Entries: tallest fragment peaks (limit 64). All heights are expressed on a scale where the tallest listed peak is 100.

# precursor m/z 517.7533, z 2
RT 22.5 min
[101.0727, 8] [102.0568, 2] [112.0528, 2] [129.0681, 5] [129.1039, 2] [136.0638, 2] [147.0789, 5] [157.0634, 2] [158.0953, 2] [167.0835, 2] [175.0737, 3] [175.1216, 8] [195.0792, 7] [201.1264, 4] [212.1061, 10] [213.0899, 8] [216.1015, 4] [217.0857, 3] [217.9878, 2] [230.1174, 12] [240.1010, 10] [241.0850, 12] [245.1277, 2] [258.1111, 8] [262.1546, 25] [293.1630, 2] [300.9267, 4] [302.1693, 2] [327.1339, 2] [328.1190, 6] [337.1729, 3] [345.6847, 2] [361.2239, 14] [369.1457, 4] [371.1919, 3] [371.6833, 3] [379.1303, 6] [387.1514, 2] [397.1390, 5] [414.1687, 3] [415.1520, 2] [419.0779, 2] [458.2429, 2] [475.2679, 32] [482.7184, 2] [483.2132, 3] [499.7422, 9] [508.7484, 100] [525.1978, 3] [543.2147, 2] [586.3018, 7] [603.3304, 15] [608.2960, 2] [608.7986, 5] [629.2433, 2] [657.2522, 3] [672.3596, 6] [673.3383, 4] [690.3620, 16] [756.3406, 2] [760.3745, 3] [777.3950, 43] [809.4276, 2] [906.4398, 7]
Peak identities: 175.1216 [y1 +R], 262.1546 [y2 +S], 361.2239 [y3 +V], 475.2679 [y4 +N], 603.3304 [y5 +Q], 302.1693 [y5^2+], 690.3620 [y6 +S], 345.6847 [y6^2+], 777.3950 [y7 +S], 906.4398 [y8 +E], 258.1111 [b2 +QE], 158.0953 [y1-NH3], 245.1277 [y2-NH3], 458.2429 [y4-NH3], 586.3018 [y5-NH3], 293.1630 [y5-H2O^2+], 673.3383 [y6-NH3], 337.1729 [y6-NH3^2+], 760.3745 [y7-NH3], 240.1010 [b2-H2O], 241.0850 [b2-NH3], 327.1339 [b3-H2O], 328.1190 [b3-NH3], 414.1687 [b4-H2O], 415.1520 [b4-NH3], 543.2147 [b5-NH3], 657.2522 [b6-NH3], 101.0727 [a1], 230.1174 [a2], 508.7484 [parent-H2O^2+], 147.0789 [int. SS-CO], 157.0634 [int. SS-H2O], 175.0737 [int. SS], 216.1015 [int. SQ], 217.0857 [int. ES], 102.0568 [imm. E]
Proposed peptides:
1) QESSQNVSR [confident]
Modified residues: none
Chemical formula: C39H67N15O18
Cleavages seen: 8 of 8
From protein: Serine protease (CKN69_02795, A0A2R8A4C0)
Taxon: Carnobacterium divergens
Measured neutral mass: 1033.492 Da

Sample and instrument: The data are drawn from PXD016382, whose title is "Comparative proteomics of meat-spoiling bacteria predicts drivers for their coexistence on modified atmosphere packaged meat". Cleavage enzyme: trypsin. Peptides were fragmented with HCD and the spectra were recorded on Q Exactive HF-X.